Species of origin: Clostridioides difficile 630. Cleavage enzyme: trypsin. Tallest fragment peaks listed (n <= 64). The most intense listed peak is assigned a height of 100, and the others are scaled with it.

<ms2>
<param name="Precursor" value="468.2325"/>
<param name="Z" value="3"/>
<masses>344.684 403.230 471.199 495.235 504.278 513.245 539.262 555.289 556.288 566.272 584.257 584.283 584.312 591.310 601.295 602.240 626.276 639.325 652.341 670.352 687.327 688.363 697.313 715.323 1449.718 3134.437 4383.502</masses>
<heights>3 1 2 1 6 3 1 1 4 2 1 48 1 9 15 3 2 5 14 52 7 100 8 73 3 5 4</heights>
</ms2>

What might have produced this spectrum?
HFLDAMPSTVER, very strong, 99%

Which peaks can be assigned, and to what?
[(344.684, "y6^2+"), (403.230, "y3"), (495.235, "b4-18"), (504.278, "y4"), (513.245, "b4"), (556.288, "a5"), (566.272, "b5-18"), (584.283, "b5"), (591.310, "y5"), (670.352, "y6-18"), (687.327, "a6"), (688.363, "y6"), (697.313, "b6-18"), (715.323, "b6")]

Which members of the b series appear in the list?
b4, b5 and b6.

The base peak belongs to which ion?
What appears at m/z 688.363 is y6, namely the last 6 residues (PSTVER), charge 1+.

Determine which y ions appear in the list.
y3, y4, y5 and y6.

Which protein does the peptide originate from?
Pyruvate:ferredoxin oxidoreductase (pfo, Q183B6), residues 312 to 323.